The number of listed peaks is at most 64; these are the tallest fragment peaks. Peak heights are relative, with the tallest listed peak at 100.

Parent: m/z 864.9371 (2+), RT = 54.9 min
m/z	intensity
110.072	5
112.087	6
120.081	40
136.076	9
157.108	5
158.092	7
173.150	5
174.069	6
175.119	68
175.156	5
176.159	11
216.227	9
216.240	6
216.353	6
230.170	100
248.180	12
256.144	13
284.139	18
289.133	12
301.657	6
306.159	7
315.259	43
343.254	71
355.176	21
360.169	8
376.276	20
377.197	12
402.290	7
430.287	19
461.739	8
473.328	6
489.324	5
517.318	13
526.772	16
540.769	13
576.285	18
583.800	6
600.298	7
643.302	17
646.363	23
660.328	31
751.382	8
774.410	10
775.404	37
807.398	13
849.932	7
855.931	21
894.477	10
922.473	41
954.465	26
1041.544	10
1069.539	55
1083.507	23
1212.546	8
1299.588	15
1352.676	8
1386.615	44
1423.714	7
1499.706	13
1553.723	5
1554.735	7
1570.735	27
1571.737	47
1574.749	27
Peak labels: immonium R-NH3 at 112.087, immonium F at 120.081, y1-H2O at 157.108, y1-NH3 at 158.092, y1 at 175.119, whole tag at 230.170, internal PW-CO at 256.144, internal PW at 284.139, y2-NH3 at 289.133, y2 at 306.159, a1 at 315.259, b1 at 343.254, internal PWA at 355.176, y3-NH3 at 360.169, y3 at 377.197, a2 at 402.290, b2 at 430.287, a3 at 489.324, b3 at 517.318, y5-NH3 at 643.302, b4 at 646.363, y5 at 660.328, b5 at 775.404, y6 at 807.398, prec-H2O++ at 855.931, a6 at 894.477, b6 at 922.473, y7 at 954.465, a7 at 1041.544, b7 at 1069.539, y8 at 1083.507, y9 at 1212.546, y10 at 1299.588, b9 at 1352.676, y11 at 1386.615, b10 at 1423.714
Rank 1: (+229.16)-LSSEEFFPWAMR
Certainty: secure, 99%
Also possible: none found
PTMs: a TMT 6/10/11-plex tag on the N-terminus | Chemical formula: C78[13C]4H118N17[15N]O21S | Calculated mass: 1727.8544 Da | Error: +3.0 ppm | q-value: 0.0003 | Source protein: PD-(D/E)XK nuclease family protein (E8L03_05775, A0ABX6NFE1) | Residues: 123-134 | Neutral mass: 1727.860 Da | Residues the ladder does not order: P8-W9

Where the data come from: Source species: Oceanidesulfovibrio marinus. The digest was prepared with trypsin. Instrument: Q Exactive Plus (fragmentation by HCD).